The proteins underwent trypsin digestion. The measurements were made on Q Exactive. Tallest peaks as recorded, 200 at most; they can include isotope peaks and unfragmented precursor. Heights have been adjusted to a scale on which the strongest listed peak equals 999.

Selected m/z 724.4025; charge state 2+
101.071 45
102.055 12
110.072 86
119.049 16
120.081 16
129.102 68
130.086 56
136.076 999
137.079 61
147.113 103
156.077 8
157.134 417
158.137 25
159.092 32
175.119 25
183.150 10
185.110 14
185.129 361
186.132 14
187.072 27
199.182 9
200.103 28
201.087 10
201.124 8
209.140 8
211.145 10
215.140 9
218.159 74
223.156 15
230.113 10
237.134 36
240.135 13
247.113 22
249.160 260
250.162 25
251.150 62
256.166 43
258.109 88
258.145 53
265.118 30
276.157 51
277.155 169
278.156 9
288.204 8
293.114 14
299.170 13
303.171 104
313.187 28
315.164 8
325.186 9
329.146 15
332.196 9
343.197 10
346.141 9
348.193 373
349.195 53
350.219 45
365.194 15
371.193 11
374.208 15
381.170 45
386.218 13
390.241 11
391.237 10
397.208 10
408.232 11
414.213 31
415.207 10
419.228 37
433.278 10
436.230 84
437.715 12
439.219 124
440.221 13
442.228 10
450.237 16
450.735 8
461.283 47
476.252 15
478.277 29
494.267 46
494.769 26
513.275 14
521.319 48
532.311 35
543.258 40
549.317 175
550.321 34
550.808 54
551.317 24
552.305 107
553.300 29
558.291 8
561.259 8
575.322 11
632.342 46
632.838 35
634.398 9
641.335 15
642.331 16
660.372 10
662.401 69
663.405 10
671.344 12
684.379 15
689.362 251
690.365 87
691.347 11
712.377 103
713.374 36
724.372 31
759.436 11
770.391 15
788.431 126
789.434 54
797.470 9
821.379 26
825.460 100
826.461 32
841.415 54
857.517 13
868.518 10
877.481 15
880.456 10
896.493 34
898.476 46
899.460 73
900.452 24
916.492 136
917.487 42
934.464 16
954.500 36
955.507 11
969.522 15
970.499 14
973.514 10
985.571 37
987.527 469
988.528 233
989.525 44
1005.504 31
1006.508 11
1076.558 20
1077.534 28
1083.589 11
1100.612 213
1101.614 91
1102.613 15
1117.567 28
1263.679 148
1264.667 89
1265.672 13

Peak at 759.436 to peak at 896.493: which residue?
The spacing comes out at 137.057. That corresponds to histidine (H), residue mass 137.059.

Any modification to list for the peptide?
No reportable modification.

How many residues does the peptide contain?
12 residues in total.

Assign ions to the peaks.
y1 +K at 147.113 | y2 +E at 276.157 | y3 +Y at 439.219 | y4 +L at 552.305 | y5 +H at 689.362 | y6 +V at 788.431 | y7 +Q at 916.492 | y8 +A at 987.527 | y8^2 at 494.267 | y9 +L at 1100.612 | y9^2 at 550.808 | y10 +Y at 1263.679 | y10^2 at 632.342 | b2 +AL at 185.129 | b3 +Y at 348.193 | b5 +LA at 532.311 | b6 +Q at 660.372 | b7 +V at 759.436 | b8 +H at 896.493 | y1-18 at 129.102 | y1-17 at 130.086 | y2-18 at 258.145 | y7-18 at 898.476 | y7-17 at 899.460 | y7-17^2 at 450.237 | y8-18 at 969.522 | y8-17 at 970.499 | y9-17 at 1083.589 | a2 at 157.134 | int. AQ at 200.103 | int. VH-28 at 209.140 | int. HL-28 at 223.156 | int. VH at 237.134 | int. LY-28 at 249.160 | int. HL at 251.150 | int. YE-28 at 265.118 | int. LY at 277.155 | int. YE at 293.114 | int. AQV at 299.170 | int. LAQ at 313.187 | int. VHL at 350.219 | int. QVH at 365.194 | int. LYL at 390.241 | int. HLY at 414.213 | int. AQVH at 436.230 | int. YLAQ at 476.252 | int. QVHL at 478.277 | int. HLYE at 543.258 | imm Q at 101.071 | imm E at 102.055 | imm H at 110.072 | imm Y at 136.076 | imm Y 13C at 137.079 | a2 13C at 158.137 | b2 13C at 186.132 | int. LY-28 13C at 250.162 | int. LY 13C at 278.156 | b3 13C at 349.195 | y3 13C at 440.221 | y7-17^2 13C at 450.735 | y8^2 13C at 494.769 | y10^2 13C at 632.838 | y5 13C at 690.365 | y6 13C at 789.434 | y7 13C at 917.487 | y8 13C at 988.528 | y8 13C2 at 989.525 | y9 13C at 1101.614 | y9 13C2 at 1102.613

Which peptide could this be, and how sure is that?
1. ALYLAQVHLYEK - 0.99

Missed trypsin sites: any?
No missed cleavages.

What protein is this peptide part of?
Legume lectin domain-containing protein (PIB30_001924, A0ABU6Y057, Stylosanthes scabra), residues 71 to 82.

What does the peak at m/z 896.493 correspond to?
The m/z 896.493 peak is b8, meaning the first 8 residues (ALYLAQVH), charge 1+.